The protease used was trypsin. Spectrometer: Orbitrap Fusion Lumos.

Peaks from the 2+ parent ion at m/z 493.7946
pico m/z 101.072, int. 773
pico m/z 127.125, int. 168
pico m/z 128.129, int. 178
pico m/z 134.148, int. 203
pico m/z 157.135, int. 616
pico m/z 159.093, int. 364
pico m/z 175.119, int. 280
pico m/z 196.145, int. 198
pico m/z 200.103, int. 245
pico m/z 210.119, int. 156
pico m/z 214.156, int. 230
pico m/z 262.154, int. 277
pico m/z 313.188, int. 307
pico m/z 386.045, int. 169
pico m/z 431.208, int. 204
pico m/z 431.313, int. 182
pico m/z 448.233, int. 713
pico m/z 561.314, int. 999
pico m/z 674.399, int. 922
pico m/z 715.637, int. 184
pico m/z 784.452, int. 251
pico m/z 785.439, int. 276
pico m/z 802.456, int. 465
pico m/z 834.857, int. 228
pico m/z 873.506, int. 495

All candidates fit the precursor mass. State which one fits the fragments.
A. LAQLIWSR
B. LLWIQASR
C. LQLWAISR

It's A: LAQLIWSR.

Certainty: 99%
Peak annotations: 101.072: immonium Q, 157.135: a2, 159.093: immonium W, 175.119: y1, 200.103: int AQ, 262.154: y2, 313.188: b3, 431.208: y3-NH3, 448.233: y3, 561.314: y4, 674.399: y5, 784.452: y6-H2O, 785.439: y6-NH3, 802.456: y6, 873.506: y7